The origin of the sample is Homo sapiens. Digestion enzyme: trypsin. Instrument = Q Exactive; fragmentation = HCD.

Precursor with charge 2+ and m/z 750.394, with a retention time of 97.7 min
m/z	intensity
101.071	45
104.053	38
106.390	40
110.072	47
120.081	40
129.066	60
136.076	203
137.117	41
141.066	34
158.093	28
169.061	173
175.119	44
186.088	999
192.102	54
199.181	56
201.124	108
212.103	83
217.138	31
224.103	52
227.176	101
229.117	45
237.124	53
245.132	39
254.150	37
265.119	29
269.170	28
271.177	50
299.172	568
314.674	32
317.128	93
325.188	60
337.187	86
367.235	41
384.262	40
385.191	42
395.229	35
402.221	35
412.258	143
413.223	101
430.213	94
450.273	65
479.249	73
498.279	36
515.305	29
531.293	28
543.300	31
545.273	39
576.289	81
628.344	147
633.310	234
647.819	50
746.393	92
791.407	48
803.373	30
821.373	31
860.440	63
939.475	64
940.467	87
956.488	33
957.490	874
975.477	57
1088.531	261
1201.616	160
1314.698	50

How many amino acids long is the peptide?
14 residues in total.

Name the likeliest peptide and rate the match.
GQILMPNIGYGSNK(+8.01)
Confidence in the match: 99%

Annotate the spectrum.
- y2 +NK(+8.01), 269.170
- y4 +GS, 413.223
- y5 +Y, 576.289
- y6 +G, 633.310
- y7 +I, 746.393
- y8 +N, 860.440
- y9 +P, 957.490
- y9(2+), 479.249
- y10 +M, 1088.531
- y11 +L, 1201.616
- y12 +I, 1314.698
- b2 +GQ, 186.088
- b3 +I, 299.172
- b4 +L, 412.258
- b5 +M, 543.300
- y1-18, 137.117
- y9-18, 939.475
- y9-17, 940.467
- b2-17, 169.061
- b4-17, 395.229
- a2, 158.093
- a3, 271.177
- a4, 384.262
- a5, 515.305
- internal IL-28, 199.181
- internal PN, 212.103
- internal LM-28, 217.138
- internal IL, 227.176
- internal LM, 245.132
- internal PNI, 325.188
- internal PNIGY, 545.273
- Imm-Q, 101.071
- Imm-M, 104.053
- Imm-Y, 136.076

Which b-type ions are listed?
b2, b3, b4 and b5.

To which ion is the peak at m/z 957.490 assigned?
m/z: 957.490 | Ion: y9 | Description: the last 9 residues (PNIGYGSNK), charge 1+